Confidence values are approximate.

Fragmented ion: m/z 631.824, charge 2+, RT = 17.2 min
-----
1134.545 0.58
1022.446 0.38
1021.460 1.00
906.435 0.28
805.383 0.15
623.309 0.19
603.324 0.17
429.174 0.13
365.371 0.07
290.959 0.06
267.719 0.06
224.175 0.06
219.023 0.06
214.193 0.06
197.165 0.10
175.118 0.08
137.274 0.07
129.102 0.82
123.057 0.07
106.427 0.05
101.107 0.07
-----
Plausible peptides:
#1 KIDTSDEWIR - 99%
Modifications: none
Chemical formula: C55H87N15O19
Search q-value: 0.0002
Protein: Beta-ketoacyl-[acyl-carrier-protein] synthase III (fabH, A0A4P9C609)
Taxon: Eubacterium maltosivorans
Observed mass: 1261.633 Da
Order not shown by the fragments: S5-D6, E7-I9
Assigned peaks: {"y8": 1021.460, "y9": 1134.545, "y7": 906.435, "p-17^2+": 623.309, "y4": 603.324, "y6": 805.383, "y1": 175.118, "a1": 101.107, "b2-18": 224.175, "a2": 214.193}

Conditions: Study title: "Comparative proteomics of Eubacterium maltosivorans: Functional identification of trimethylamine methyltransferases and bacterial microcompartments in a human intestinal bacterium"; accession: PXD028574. The origin of the sample is Eubacterium maltosivorans. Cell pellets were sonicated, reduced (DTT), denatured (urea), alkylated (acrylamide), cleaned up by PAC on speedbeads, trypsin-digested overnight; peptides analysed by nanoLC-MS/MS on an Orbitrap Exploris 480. Sample details: material: cells; medium: basal medium with 2.5 g/L peptone and 2.5 g/L yeast extract; time: late exponential phase. Protease: trypsin. Run on Orbitrap Exploris 480, fragmented with HCD.